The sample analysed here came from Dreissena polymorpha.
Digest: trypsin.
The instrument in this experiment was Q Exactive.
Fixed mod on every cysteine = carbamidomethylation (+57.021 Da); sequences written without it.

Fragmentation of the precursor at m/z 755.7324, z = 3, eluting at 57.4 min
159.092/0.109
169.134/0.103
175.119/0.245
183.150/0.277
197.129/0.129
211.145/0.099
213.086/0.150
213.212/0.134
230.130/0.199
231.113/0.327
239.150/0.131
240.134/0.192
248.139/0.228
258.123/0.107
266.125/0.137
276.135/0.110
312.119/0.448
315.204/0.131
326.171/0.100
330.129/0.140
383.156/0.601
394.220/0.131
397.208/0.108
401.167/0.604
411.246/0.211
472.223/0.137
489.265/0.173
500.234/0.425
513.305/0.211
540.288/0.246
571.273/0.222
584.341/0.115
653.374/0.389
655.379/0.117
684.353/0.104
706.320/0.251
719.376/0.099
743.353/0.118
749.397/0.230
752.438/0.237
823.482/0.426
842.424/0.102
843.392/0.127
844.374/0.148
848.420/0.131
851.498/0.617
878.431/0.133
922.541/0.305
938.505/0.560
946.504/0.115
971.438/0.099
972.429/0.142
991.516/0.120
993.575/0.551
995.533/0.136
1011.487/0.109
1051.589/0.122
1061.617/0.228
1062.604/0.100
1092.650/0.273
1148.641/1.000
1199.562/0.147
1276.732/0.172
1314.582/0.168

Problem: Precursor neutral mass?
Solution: 2264.175 Da. Working: subtract the proton mass 1.00728 from the m/z, then multiply by 3.

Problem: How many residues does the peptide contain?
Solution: 19 residues in total.

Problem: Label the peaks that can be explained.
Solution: 175.119 -> y1, 411.246 -> y3, 540.288 -> y4, 653.374 -> y5, 752.438 -> y6, 823.482 -> y7, 938.505 -> y8, 1051.589 -> y9, 1148.641 -> y10, 1276.732 -> y11, 995.533 -> y17 2+, 276.135 -> b2, 394.220 -> y3-NH3, 258.123 -> b2-H2O, 472.223 -> b4-H2O, 706.320 -> b6-H2O, 971.438 -> b8-H2O, 972.429 -> b8-NH3, 248.139 -> a2, 326.171 -> int PID, 397.208 -> int PIDA

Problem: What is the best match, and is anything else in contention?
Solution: QFVDSFHQKPIDAVIEHVR
ID confidence: high